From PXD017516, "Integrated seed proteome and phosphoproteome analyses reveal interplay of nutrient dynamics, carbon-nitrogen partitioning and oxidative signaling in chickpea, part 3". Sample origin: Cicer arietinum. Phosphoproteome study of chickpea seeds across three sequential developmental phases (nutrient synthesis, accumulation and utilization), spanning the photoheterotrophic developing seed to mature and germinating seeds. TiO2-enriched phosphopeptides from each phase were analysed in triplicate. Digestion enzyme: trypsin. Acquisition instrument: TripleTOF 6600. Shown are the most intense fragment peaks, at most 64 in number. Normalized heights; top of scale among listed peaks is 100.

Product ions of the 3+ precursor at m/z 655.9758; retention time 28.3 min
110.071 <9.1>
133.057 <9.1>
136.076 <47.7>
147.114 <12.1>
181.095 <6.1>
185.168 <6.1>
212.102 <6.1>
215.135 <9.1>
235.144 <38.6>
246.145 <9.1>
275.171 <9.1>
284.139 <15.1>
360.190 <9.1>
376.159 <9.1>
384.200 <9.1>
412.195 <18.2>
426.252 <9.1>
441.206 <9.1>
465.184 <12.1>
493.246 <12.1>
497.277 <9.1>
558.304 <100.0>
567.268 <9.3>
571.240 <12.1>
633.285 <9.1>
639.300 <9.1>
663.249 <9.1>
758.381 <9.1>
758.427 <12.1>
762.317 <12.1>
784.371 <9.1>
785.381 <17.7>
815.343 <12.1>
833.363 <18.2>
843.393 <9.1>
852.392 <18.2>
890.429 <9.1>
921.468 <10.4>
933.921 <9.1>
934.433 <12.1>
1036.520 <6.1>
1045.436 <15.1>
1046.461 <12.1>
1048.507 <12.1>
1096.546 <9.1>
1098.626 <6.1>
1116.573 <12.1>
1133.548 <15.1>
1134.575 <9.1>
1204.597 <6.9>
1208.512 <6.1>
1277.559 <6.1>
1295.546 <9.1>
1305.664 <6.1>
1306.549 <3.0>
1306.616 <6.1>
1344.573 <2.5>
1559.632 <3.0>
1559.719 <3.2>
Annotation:
m/z 147.114: y1 +K
m/z 275.171: y2 +Q
m/z 558.304: y4 +PW
m/z 758.427: y6 +SL
m/z 921.468: y7 +Y
m/z 1036.520: y8 +D
m/z 1133.548: y9 +P
m/z 1204.597: y10 +A
m/z 1305.664: y11 +T
m/z 852.392: y14++ +C[Carbamidomethyl]TH
m/z 933.921: y15++ +Y
m/z 762.317: b6
m/z 833.363: b7 +A
m/z 1045.436: b9 +PD
m/z 1208.512: b10 +Y
m/z 1295.546: b11 +S
m/z 843.393: y14-H2O++
m/z 815.343: b7-H2O
m/z 235.144: a2
m/z 284.139: internal-PW
m/z 412.195: internal-PWQ
m/z 110.071: imm. H
m/z 136.076: imm. Y
Sequence: VYC[Carbamidomethyl]THTAPDYSLPWQK
Probability: 99%
Modified residues: carbamidomethylation on C3 | Share of listed intensity explained: 57% | Observed mass: 1964.906 Da | Order taken from the database: C3-H5, P13-W14